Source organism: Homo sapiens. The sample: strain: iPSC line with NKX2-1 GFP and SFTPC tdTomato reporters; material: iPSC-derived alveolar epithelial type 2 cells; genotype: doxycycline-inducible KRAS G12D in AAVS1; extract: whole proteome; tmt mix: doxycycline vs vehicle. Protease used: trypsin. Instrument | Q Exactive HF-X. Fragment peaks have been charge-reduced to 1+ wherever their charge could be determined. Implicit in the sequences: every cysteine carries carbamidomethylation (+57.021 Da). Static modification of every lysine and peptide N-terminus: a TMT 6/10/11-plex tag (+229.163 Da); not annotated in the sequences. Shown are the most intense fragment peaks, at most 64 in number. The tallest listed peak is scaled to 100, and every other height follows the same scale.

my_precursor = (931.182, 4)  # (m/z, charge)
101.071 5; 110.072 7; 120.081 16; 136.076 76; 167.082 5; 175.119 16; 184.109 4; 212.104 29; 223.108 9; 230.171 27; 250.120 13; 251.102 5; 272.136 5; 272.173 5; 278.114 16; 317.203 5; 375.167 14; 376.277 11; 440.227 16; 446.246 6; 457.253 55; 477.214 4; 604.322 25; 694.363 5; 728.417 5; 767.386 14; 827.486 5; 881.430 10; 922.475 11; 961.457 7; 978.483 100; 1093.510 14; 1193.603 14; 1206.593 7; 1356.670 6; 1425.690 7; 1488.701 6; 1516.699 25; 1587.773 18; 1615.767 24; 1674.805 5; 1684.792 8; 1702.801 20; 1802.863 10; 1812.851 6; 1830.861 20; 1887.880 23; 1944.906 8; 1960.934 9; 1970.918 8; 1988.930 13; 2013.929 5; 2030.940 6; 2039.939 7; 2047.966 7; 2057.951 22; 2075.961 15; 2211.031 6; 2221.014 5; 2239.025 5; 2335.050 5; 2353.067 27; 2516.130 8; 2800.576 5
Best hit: SETFLDRDYCVSQGTSYNYLDPNYFPANR (high)
Monoisotopic mass: 3720.6994 Da
Share of listed intensity explained: 91%
Cleavages seen: 23 of 28
Residues whose order the peaks leave open: T3-F4, L5-D6, R7-D8, P26-N28
Assignments: y1 (175.12) | y4 (457.25) | y5 (604.32) | y6 (767.39) | y7 (881.43) | y8 (978.48) | y9 (1093.51) | y10 (1206.59) | b1 (317.20) | b2 (446.25) | b4 (694.36) | b6 (922.48) | b8 (1193.60) | b9 (1356.67) | b10 (1516.70) | b11 (1615.77) | b12 (1702.80) | b13 (1830.86) | b14 (1887.88) | b15 (1988.93) | b16 (2075.96) | b17 (2239.03) | b18 (2353.07) | b19 (2516.13) | y2-NH3 (272.14) | y4-NH3 (440.23) | y8-NH3 (961.46) | b12-H2O (1684.79) | b13-H2O (1812.85) | b15-H2O (1970.92) | b16-H2O (2057.95) | b17-H2O (2221.01) | b18-H2O (2335.05) | a10 (1488.70) | a11 (1587.77) | a12 (1674.81) | a13 (1802.86) | a15 (1960.93) | a16 (2047.97) | a17 (2211.03) | int PN-CO (184.11) | int PN (212.10) | int SY-CO (223.11) | int YN-CO (250.12) | int SY (251.10) | int YN (278.11) | int PNY (375.17) | immonium Q (101.07) | immonium F (120.08) | immonium Y (136.08) | intact tag (230.17)